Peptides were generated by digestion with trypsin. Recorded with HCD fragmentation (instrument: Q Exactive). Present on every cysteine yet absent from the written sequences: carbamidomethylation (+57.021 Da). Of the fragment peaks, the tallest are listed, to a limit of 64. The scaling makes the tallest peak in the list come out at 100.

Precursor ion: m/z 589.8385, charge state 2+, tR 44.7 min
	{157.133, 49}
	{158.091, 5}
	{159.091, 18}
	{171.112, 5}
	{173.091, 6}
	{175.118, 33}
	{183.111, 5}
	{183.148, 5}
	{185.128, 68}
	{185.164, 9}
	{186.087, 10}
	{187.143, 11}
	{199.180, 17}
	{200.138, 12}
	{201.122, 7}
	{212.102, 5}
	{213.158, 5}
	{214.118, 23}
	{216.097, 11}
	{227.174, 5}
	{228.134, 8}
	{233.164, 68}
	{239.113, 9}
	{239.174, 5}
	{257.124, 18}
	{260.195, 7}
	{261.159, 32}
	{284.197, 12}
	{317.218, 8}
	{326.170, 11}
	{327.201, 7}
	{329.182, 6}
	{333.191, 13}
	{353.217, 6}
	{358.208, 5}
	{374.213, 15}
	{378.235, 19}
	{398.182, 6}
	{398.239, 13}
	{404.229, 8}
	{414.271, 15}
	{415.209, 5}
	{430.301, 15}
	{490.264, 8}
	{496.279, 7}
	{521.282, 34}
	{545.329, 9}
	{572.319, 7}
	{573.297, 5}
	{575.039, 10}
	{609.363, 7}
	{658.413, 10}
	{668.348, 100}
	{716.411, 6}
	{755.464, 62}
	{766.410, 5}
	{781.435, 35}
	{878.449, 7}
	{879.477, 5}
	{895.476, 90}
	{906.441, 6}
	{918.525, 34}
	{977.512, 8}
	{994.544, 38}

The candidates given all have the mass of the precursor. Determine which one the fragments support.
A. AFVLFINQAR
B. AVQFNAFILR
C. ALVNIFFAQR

ALVNIFFAQR, choice C. Ion types: b and y; matched: 2 for A, 2 for B and 10 for C.

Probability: 99%
Interpreted peaks: 157.133: a2 | 158.091: y1-NH3 | 175.118: y1 | 185.128: b2 | 185.164: int. LV-CO | 200.138: int. NI-CO | 213.158: int. LV | 214.118: int. VN | 228.134: int. NI | 233.164: int. IF-CO | 261.159: int. IF | 284.197: b3 | 327.201: int. LVN | 374.213: y3 | 398.239: b4 | 521.282: y4 | 668.348: y5 | 781.435: y6 | 878.449: y7-NH3 | 895.476: y7 | 977.512: y8-NH3 | 994.544: y8